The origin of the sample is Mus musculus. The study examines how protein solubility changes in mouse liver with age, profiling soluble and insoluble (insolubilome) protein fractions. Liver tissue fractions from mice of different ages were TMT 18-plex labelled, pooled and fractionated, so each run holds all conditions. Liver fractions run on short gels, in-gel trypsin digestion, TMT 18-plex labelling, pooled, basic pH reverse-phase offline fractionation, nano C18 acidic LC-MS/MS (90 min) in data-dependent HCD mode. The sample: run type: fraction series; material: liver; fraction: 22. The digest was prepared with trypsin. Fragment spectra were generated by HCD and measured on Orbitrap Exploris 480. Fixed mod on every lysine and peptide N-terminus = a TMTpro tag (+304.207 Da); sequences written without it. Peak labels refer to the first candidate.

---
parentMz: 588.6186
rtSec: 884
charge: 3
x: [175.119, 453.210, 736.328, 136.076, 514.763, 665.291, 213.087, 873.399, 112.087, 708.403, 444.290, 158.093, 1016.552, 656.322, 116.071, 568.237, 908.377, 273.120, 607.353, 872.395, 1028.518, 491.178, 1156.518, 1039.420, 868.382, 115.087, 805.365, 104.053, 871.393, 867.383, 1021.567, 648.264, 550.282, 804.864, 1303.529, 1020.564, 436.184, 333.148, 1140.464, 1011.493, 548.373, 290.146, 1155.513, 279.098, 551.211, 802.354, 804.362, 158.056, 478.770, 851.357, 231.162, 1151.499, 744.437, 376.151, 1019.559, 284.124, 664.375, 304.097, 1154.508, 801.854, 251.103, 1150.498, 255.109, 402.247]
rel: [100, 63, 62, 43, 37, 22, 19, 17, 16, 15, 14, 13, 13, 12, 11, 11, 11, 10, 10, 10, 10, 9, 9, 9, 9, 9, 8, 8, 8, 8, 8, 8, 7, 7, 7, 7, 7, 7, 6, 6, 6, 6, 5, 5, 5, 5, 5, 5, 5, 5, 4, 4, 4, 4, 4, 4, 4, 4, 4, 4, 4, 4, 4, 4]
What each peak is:
y1 175.119
y2 290.146
y3 453.210
y4 568.237
y5 665.291
y5^2 333.148
y6 736.328
y7 851.357
y8 908.377
y9 1039.420
y10 1140.464
y11 1303.529
b1^2 231.162
b6 1028.518
b6^2 514.763
b7^2 550.282
b9^2 656.322
y1-NH3 158.093
y2-NH3 273.120
y3-NH3 436.184
y4-NH3 551.211
y5-NH3 648.264
b2-NH3 607.353
b3-NH3 708.403
b6-NH3 1011.493
internal PD 213.087
internal DY-CO 251.103
internal DY 279.098
internal DAP 284.124
internal MGD 304.097
internal PDY 376.151
internal PDYD 491.178
imm(M) 104.053
imm(R-NH3) 112.087
imm(Y) 136.076
Plausible peptides: {"RYTMGDAPDYDR": "near certain, 99%"}
Mods: only the fixed ones
Share of listed intensity explained: 74%
Bonds covered: 11 of 11
Protein: Glutathione S-transferase Mu 4 (Gstm4, Q8R5I6)
Residues the ladder does not order: none